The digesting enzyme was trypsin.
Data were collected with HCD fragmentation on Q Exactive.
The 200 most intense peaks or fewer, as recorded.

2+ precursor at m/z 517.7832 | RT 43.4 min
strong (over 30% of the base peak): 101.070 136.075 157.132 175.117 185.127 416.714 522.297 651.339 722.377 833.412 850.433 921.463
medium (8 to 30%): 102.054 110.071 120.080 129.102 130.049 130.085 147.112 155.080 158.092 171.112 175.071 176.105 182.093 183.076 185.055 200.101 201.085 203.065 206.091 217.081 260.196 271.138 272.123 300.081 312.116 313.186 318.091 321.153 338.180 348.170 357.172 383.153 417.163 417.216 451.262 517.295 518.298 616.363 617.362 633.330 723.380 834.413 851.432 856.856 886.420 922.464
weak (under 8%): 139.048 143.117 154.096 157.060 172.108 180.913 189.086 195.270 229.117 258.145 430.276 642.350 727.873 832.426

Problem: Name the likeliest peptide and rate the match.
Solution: IAQAEALYR
Assignment confidence: very high

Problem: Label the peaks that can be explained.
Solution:
| m/z | ion |
|---|---|
| 101.07 | Imm-Q |
| 102.05 | Imm-E |
| 136.08 | Imm-Y |
| 157.13 | a2 |
| 158.09 | y1-NH3 |
| 172.11 | internal AQ-CO |
| 175.12 | y1 |
| 183.08 | internal AE-H2O |
| 185.13 | b2 |
| 200.10 | internal AQ |
| 201.09 | internal AE |
| 271.14 | internal AQA |
| 272.12 | internal AEA |
| 313.19 | b3 |
| 321.15 | y2-NH3 |
| 338.18 | y2 |
| 416.71 | y7-H2O++ |
| 417.22 | y7-H2O++ isotope |
| 451.26 | y3 |
| 522.30 | y4 |
| 633.33 | y5-H2O |
| 651.34 | y5 |
| 722.38 | y6 |
| 723.38 | y6 isotope |
| 832.43 | y7-H2O |
| 833.41 | y7-NH3 |
| 834.41 | y7-NH3 isotope |
| 850.43 | y7 |
| 851.43 | y7 isotope |
| 921.46 | y8 |
| 922.46 | y8 isotope |

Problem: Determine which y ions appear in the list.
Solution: y1, y2, y3, y4, y5, y6, y7 and y8.